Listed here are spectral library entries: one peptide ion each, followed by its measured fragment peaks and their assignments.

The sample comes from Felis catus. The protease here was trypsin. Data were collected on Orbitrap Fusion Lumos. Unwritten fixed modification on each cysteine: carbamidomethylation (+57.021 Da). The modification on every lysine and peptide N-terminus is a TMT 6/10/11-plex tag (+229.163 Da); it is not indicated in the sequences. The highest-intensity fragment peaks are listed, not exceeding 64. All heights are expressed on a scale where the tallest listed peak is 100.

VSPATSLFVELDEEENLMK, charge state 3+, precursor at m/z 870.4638
104.053 4 immonium M
106.958 3
107.973 3
111.594 5
120.080 52 immonium F
145.518 5
156.654 5
178.237 40
183.113 5
219.149 14 internal-FV-CO
229.118 16 internal-VE
230.170 39 whole tag
235.749 5
241.082 7
245.076 8 internal-DE
247.143 14 internal-FV
257.165 8
329.238 17 b(1)
334.201 10
340.150 7
368.713 43
374.118 7 internal-DEE
376.186 8 internal-FVE
376.275 89 y(1)
377.718 27
416.269 18 b(2)
434.260 64
443.266 31
499.287 6
507.316 100 y(2)
507.352 7
516.800 32
566.334 8
566.836 8
584.359 17 b(4)
620.400 31 y(3)
667.397 10 b(5)-H2O
685.407 28 b(5)
717.413 10 y(4)-NH3
734.442 31 y(4)
754.429 44 b(6)-H2O
772.437 58 b(6)
857.522 8 a(7)
863.484 32 y(5)
867.512 10 b(7)-H2O
885.523 87 b(7)
992.526 16 y(6)
1004.596 8 a(8)
1005.603 9 a(8) 13C
1032.591 76 b(8)
1121.569 11 y(7)
1131.659 24 b(9)
1236.592 17 y(8)
1260.697 23 b(10)
1321.043 8
1349.676 8 y(9)
1476.070 7
Posterior probability: 99%